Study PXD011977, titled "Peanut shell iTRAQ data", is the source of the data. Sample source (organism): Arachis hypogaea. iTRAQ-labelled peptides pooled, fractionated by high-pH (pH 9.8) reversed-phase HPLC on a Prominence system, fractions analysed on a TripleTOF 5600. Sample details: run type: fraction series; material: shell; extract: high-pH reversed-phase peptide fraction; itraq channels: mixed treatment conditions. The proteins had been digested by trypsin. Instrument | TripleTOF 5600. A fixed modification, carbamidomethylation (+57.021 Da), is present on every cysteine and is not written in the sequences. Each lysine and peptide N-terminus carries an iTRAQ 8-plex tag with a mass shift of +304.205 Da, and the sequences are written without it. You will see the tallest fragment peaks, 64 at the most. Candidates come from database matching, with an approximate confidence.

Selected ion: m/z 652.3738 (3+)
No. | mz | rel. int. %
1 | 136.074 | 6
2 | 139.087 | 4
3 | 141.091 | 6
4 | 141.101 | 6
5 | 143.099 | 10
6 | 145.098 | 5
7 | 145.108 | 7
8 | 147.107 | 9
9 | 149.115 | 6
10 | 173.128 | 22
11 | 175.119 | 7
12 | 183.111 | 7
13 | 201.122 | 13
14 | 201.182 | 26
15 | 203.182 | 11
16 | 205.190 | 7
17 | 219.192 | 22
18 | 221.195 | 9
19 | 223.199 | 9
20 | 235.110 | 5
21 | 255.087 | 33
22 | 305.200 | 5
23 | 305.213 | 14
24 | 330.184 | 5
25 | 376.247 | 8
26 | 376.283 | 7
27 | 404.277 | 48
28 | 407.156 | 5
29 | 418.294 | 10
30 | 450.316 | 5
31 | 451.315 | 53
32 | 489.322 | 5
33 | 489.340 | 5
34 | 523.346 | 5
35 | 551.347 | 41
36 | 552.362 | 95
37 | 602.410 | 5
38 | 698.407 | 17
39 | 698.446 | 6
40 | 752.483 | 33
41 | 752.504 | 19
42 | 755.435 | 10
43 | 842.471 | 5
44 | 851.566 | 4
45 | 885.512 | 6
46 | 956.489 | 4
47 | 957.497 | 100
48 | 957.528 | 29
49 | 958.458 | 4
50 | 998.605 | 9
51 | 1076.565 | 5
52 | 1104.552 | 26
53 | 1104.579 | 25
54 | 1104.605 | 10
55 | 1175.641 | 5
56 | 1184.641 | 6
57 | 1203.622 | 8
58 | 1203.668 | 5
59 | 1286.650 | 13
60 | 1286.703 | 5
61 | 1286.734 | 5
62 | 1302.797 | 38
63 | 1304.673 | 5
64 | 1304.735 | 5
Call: VFFGSDFVTVTK
Probability: 0.99
Modifications: only the fixed ones
Calculated mass: 1954.1025 Da
Error: -1.5 ppm
Explained intensity: 57%
Backbone bonds with an ion: 11 of 11
Assigned peaks: b6 957.497, y2 552.362, y1 451.315, b1 404.277, b2 551.347, y4 752.483, b7 1104.579, int VT-CO 173.128, b3 698.407, intact tag 305.213, b9-H2O 1286.650, int VT 201.122, b4 755.435, y6 998.605, b8 1203.622, a1 376.283, int VT-H2O 183.111, b5 842.471, int FGSD 407.156, b9 1304.673, a2 523.346, a7 1076.565, y5 851.566